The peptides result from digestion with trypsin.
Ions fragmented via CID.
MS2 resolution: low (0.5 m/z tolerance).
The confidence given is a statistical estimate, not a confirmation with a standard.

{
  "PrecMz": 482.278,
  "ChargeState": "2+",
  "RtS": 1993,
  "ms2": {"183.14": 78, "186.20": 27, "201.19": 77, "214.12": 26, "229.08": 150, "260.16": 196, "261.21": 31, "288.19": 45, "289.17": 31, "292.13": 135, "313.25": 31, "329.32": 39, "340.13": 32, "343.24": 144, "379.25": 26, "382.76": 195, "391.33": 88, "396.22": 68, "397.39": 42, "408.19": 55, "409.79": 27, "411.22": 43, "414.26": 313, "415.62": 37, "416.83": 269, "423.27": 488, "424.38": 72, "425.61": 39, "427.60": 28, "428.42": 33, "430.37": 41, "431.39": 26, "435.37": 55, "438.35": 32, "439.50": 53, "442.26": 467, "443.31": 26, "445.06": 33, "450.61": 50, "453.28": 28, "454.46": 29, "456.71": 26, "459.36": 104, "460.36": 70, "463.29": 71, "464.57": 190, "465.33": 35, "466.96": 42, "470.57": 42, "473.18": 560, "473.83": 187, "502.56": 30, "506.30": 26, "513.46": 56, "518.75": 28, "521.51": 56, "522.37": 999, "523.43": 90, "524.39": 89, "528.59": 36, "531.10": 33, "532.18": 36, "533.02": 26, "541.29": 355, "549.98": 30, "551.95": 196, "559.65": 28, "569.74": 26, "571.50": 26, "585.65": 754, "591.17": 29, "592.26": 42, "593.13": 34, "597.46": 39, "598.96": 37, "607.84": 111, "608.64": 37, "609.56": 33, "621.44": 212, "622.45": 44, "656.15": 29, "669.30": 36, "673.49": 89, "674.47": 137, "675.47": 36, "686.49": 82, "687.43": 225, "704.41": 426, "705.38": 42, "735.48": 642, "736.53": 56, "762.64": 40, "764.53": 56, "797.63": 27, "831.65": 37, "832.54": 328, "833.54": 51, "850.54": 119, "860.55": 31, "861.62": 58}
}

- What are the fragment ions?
    201.19 a2
  229.08 b2
  260.16 y2
  343.24 b3
  416.83 b7²⁺ or y7-H2O²⁺
  423.27 y3
  442.26 b4
  443.31 b4+i
  473.18 precursor-H2O²⁺
  522.37 y4
  523.43 y4+i
  541.29 b5
  621.44 y5
  622.45 y5+i
  687.43 b6-NH3
  704.41 b6
  705.38 b6+i
  735.48 y6
  736.53 y6+i
  832.54 b7
  850.54 y7

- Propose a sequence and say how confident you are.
  LDNVVYKL (almost certain)

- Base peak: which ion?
  At m/z 522.37: y4, corresponding to the last 4 residues (VYKL), charge 1+.

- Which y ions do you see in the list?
  y2, y3, y4, y5, y6 and y7.

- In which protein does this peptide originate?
  Small ribosomal subunit protein uS4 (rpsD, P21466), residues 94 to 101.